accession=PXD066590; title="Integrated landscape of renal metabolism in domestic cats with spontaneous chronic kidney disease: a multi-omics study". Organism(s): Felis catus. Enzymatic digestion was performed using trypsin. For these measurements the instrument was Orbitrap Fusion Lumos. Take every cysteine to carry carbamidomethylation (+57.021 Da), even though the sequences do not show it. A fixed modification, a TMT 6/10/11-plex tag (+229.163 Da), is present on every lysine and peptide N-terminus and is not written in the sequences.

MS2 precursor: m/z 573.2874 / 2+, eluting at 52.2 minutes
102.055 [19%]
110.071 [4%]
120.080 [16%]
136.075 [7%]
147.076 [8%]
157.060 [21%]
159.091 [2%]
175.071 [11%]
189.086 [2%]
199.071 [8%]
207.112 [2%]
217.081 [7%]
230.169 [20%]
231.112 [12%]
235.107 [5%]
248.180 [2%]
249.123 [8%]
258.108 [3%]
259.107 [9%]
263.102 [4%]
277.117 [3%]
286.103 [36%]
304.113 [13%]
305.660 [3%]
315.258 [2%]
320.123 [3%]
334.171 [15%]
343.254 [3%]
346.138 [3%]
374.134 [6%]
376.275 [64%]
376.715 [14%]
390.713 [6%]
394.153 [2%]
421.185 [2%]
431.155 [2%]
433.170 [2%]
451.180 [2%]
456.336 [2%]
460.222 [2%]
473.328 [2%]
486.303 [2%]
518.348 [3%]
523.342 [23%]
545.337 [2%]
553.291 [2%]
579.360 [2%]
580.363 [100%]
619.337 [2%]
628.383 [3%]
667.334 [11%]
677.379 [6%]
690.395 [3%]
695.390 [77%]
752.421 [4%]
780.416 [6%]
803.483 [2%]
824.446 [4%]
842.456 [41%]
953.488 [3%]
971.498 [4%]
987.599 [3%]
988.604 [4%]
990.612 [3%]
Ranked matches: no reliable match
Precursor neutral mass: 1144.560 Da